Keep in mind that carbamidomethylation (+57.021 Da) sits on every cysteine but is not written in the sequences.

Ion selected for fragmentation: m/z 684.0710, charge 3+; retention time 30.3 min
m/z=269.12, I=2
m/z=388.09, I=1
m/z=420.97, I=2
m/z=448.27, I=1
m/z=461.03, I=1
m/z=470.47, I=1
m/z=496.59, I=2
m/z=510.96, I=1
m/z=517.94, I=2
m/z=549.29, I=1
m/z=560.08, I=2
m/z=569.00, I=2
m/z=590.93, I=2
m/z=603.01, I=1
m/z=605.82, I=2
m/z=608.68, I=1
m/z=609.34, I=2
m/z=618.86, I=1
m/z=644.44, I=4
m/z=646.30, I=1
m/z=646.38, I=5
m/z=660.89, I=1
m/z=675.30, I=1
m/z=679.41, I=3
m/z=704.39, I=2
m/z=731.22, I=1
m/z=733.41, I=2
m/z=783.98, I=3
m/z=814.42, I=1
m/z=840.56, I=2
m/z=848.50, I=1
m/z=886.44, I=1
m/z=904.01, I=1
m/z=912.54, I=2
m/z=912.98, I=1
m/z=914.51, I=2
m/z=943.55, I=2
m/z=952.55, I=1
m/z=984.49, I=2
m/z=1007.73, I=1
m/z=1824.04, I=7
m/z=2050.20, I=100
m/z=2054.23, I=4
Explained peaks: 448.27 (b8++) | 605.82 (b12++) | 608.68 (y18+++) | 644.44 (y6) | 840.56 (y8) | 904.01 (y18-NH3++) | 912.54 (y18++) | 943.55 (b19-H2O++) | 952.55 (b9) | 1824.04 (y18) | 2050.20 (prec)
Interpretation: LIEEGKKPGSGNPVLLGITK
P(correct): 0.90
Chemical formula: C92H160N24O28; Matched intensity: 69%; Bonds covered: 5 of 19; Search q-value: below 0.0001; Source protein: DNA-directed RNA polymerase subunit beta' (rpoC, Q57CP9); Location: 1287-1306; Taxon: Brucella abortus; Precursor neutral mass: 2049.191 Da; Order not shown by the fragments: E3-P8, S10-N12, P13-V14, L15-K20

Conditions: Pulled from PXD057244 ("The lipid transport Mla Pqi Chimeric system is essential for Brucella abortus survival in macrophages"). Sample origin: Brucella abortus. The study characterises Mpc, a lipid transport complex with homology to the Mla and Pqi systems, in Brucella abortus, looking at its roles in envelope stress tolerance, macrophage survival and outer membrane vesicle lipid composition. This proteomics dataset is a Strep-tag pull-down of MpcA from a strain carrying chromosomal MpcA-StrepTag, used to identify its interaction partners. Experimental condition: material: cell lysate; extract: Strep-tag affinity pull-down of MpcA (MagStrep XT beads). The digest was prepared with trypsin. Analysis was carried out on timsTOF Pro.